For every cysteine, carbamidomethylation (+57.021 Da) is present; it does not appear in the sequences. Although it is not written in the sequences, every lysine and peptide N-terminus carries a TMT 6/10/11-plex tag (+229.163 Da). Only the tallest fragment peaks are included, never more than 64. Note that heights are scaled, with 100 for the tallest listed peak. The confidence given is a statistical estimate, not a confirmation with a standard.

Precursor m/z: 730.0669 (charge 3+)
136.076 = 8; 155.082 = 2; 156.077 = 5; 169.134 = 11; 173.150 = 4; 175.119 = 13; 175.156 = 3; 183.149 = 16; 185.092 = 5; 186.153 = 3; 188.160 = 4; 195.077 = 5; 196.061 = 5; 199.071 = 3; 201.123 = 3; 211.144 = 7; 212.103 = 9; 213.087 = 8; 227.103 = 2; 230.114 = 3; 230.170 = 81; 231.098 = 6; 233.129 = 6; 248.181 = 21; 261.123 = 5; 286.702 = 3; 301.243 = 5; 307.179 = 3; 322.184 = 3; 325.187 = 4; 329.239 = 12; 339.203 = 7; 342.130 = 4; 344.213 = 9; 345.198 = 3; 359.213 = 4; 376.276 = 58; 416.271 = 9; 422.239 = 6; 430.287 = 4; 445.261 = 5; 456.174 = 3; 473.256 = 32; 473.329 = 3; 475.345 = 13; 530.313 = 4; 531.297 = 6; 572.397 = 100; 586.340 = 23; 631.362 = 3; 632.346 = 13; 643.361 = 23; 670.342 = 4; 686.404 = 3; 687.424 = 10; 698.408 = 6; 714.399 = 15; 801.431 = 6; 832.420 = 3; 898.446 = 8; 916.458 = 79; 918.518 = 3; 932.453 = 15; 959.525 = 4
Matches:
  NEIGASDPLQTEEPVK at M+3 (prob. 99%)
Modifications: only the fixed ones; Formula: C89[13C]8H159N21[15N]2O33; Intensity explained: 69%; Precursor neutral mass: 2187.179 Da (M+3 peak)
Explained peaks:
ion	m/z
int PL-CO	183.15
int DP-CO	185.09
int PL	211.14
int QT-H2O	212.10
int DP	213.09
int EP	227.10
int QT	230.11
intact tag	230.17
int TE	231.10
y3^2	286.70
int PLQ	339.20
b1	344.21
y1	376.28
a2	445.26
b2	473.26
y2	475.35
y3	572.40
b3	586.34
b4	643.36
a5	686.40
b5	714.40
b6	801.43
b7-H2O	898.45
b7	916.46

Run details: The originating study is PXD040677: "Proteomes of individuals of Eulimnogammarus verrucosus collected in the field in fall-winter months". Conditions of this sample: organism: Eulimnogammarus verrucosus; material: whole body; setting: lake littoral, field collected. Cleaved with trypsin. Instrument used: Q Exactive HF. The software merged each recognised isotope cluster into one peak at charge 1.